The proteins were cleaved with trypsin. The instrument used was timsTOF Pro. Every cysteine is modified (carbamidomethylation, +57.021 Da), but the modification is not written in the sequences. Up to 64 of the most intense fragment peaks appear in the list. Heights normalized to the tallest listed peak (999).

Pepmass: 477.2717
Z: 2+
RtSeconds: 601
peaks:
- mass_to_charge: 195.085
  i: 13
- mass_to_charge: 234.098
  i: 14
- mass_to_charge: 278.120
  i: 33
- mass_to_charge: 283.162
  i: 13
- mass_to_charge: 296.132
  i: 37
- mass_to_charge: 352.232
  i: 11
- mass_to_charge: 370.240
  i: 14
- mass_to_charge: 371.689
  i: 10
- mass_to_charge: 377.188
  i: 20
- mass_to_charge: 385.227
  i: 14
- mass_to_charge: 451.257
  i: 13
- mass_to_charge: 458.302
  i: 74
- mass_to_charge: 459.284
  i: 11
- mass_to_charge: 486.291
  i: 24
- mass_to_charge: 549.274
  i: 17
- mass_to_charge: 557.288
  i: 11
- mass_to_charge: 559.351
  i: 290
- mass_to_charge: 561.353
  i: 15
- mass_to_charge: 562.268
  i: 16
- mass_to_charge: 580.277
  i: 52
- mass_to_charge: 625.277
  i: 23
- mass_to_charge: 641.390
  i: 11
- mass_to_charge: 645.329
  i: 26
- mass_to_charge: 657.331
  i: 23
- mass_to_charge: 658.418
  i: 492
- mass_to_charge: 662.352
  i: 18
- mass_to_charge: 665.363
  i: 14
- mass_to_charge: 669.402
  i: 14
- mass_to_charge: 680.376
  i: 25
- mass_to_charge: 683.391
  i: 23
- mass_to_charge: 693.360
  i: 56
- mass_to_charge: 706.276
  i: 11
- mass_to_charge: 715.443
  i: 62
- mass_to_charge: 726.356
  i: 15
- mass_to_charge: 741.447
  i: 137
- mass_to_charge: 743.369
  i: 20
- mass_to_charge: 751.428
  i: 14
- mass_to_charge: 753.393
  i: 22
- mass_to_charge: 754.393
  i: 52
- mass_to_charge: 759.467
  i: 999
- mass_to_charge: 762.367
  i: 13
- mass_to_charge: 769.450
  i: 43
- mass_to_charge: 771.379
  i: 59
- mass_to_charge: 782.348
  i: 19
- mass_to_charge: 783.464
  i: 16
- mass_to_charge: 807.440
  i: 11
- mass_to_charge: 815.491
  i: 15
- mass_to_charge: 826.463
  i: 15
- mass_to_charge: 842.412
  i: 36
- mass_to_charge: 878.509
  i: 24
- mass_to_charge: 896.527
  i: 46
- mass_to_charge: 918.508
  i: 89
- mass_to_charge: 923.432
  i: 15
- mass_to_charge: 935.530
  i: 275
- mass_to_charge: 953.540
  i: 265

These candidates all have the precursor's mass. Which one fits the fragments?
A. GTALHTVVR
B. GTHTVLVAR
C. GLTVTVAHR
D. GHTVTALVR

GHTVTALVR, choice D. Looking at matched b and y ions, we get 2 for A, 4 for B, 1 for C and 8 for D.

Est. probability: 0.99
Interpreted peaks: 195.085 (b(2)), 278.120 (b(3)-H2O), 296.132 (b(3)), 370.240 (y(3)-NH3), 377.188 (b(4)-H2O), 458.302 (y(4)), 549.274 (b(6)-H2O), 559.351 (y(5)), 641.390 (y(6)-NH3), 658.418 (y(6)), 662.352 (b(7)-H2O), 680.376 (b(7)), 741.447 (y(7)-H2O), 759.467 (y(7)), 878.509 (y(8)-H2O), 896.527 (y(8)), 953.540 (p)